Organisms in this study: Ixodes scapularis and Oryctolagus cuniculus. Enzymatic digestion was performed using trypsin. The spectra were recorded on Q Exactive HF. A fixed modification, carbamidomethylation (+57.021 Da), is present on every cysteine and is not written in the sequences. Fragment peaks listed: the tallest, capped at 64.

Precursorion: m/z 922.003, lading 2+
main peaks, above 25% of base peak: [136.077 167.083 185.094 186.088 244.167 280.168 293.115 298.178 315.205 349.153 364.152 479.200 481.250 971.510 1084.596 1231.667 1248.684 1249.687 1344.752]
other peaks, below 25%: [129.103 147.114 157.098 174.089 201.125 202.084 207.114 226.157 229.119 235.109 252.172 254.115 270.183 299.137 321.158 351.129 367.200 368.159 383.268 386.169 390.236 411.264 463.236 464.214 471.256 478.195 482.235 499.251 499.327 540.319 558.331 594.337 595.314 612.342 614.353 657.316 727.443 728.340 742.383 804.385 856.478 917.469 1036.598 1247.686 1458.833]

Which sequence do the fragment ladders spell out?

The uncharged mass of the precursor at m/z 922.003 (2+) is 1841.991 Da.

The y series is read from the C-terminus and starts from water plus a proton (19.018):
y1 147.114: +128.096 = K
y2 244.167: +97.053 = P
y3 315.205: +71.038 = A
y5 499.327: +184.122 = a gap that could be A + L/I
y6 614.353: +115.026 = D
y7 727.443: +113.090 = L/I
y8 856.478: +129.035 = E
y9 971.510: +115.032 = D
y10 1084.596: +113.086 = L/I
y11 1231.667: +147.071 = F
y12 1344.752: +113.085 = L/I
From the last y ion to the whole peptide (MH+): 498.25 = a stretch that the mass alone does not identify

b-ion ladder, read starting at the N-terminus, from a single proton (1.007):
b2 202.084: +201.077 = a gap that could be N + S
b3 299.137: +97.053 = P
b4 386.169: +87.032 = S
b5 499.251: +113.082 = L/I
b6 612.342: +113.091 = L/I

From these steps alone: {201.077}PSLLFLDELD{184.122}APK. L stands for leucine or isoleucine, which have the same mass.

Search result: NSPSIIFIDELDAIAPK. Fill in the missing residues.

NS accounts for the 201.077 gap (calc. 201.075).
AI accounts for the 184.122 gap (calc. 184.121).
The whole peptide comes to 1841.977 Da, against 1841.991 measured.

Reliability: 99%
Explained peaks: y1 (147.114), y2 (244.167), y3 (315.205), y5 (499.327), y6 (614.353), y7 (727.443), y8 (856.478), y9 (971.510), y10 (1084.596), y11 (1231.667), y12 (1344.752), b2 (202.084), b3 (299.137), b4 (386.169), b5 (499.251), b6 (612.342), y1-18 (129.103), y2-18 (226.157), y3-17 (298.178), y4-17 (411.264), b4-18 (368.159), b5-18 (481.250), b6-17 (595.314), b7-17 (742.383), a2 (174.089), a5 (471.256), int(SP-28) (157.098), int(SP-18) (167.083), int(SP) (185.094), int(SI) (201.125), int(ID) (229.119), int(PSIIF) (558.331)